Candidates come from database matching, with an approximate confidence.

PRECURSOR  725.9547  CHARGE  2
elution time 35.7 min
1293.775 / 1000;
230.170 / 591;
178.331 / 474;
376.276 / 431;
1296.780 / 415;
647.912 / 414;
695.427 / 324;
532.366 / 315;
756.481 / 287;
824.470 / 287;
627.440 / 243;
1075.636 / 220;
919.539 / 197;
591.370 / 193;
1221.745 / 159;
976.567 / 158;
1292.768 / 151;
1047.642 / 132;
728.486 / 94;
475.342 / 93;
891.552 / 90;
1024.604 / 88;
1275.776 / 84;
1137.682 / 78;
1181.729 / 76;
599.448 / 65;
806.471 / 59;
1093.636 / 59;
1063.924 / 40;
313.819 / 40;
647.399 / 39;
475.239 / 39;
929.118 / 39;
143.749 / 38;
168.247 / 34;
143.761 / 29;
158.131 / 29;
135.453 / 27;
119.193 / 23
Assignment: GVLK(+229.16)EYGVK(+229.16), 0.99
Formula: C62[13C]8H117N13[15N]2O17
Theoretical neutral mass: 1449.8961 Da
Intensity explained: 60%
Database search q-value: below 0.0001
From protein: Carbamoyl-phosphate synthase [ammonia], mitochondrial (CPS1, P31327)
Location: 524-532
Precursor neutral mass: 1449.895 Da
Stretches of unproven order: G1-V2
Ion assignments: tag ion at 230.170; y1 at 376.276; y7++ at 647.912; y4 at 695.427; y3 at 532.366; b5 at 756.481; y5 at 824.470; b4 at 627.440; b8 at 1075.636; b6 at 919.539; y6++ at 591.370; b7 at 976.567; a8 at 1047.642; a5 at 728.486; y2 at 475.342; a6 at 891.552; y6 at 1181.729; a4 at 599.448; y5-H2O at 806.471

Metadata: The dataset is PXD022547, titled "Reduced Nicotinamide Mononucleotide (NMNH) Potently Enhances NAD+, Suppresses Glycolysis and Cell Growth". Sample organism: Homo sapiens. Conditions of this sample: material: cultured cells. For digestion, trypsin was used. The fragmentation method was HCD, and the measurements were made on Orbitrap Fusion Lumos.